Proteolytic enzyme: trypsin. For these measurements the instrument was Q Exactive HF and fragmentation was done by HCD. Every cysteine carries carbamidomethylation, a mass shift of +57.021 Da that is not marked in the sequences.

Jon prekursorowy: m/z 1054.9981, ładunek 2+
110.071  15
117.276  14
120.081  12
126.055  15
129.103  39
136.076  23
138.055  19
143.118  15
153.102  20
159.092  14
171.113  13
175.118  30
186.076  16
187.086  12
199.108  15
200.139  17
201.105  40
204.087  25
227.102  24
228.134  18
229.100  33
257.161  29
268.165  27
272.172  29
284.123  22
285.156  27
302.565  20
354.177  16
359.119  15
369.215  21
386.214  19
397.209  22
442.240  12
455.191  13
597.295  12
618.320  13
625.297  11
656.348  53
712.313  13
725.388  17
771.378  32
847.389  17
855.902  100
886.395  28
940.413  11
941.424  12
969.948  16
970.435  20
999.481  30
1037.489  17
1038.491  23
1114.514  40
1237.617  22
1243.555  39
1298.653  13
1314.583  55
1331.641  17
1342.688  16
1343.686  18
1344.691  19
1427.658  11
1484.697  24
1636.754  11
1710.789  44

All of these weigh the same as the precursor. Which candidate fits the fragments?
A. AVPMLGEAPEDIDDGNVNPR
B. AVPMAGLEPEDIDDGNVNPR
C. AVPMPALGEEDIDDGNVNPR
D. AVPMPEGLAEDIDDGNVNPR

(D)
Matched b and y ion counts: 14 for A, 14 for B, 14 for C and 18 for D.

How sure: 99%
Assigned peaks:
  143.12 a2
  153.10 b2-H2O
  171.11 b2
  175.12 y1
  199.11 internal PE-CO
  201.11 internal PM-CO
  227.10 internal PE
  229.10 internal PM
  268.17 b3
  272.17 y2
  284.12 internal PEG
  386.21 y3
  397.21 internal PEGL
  625.30 b6
  656.35 y6
  771.38 y7
  847.39 y16-NH3^2
  855.90 y16^2
  886.40 y8
  969.95 y18^2
  999.48 y9
  1114.51 y10
  1243.56 y11
  1314.58 y12
  1427.66 y13
  1484.70 y14
  1710.79 y16